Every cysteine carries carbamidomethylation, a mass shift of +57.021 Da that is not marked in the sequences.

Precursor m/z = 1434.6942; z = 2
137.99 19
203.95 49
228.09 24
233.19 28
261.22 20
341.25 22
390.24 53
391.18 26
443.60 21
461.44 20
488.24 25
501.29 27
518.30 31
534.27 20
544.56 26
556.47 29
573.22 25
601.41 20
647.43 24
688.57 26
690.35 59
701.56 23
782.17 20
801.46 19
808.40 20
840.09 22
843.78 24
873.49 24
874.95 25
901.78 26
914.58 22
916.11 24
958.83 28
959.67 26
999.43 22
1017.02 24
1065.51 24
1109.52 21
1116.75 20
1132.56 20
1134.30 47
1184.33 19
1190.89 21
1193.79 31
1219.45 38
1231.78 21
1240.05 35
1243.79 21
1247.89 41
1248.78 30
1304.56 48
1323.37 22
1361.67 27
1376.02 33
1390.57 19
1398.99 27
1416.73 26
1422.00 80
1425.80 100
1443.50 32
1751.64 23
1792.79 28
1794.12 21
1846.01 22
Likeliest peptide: LFIGGLSFETTEESLRN[Deamidated]YYEQWGK
Confidence in the match: 0.35
Observed mass: 2867.374 Da
Ion assignments: 203.95 (y2), 233.19 (a2), 261.22 (b2), 390.24 (y3), 488.24 (b5), 501.29 (y4-17), 518.30 (y4), 601.41 (b6), 647.43 (y5), 688.57 (b7), 1065.51 (b10), 1134.30 (y18^2), 1219.45 (y20^2), 1240.05 (b21^2), 1247.89 (y21^2), 1304.56 (y22^2), 1361.67 (b23^2), 1425.80 (precursor-18^2)

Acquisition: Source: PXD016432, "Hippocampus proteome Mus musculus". This one is from Mus musculus. The protease here was trypsin. The measurements used Orbitrap Fusion ETD as the mass spectrometer and HCD for fragmentation. The fragment scans are low resolution (about ±0.5 m/z).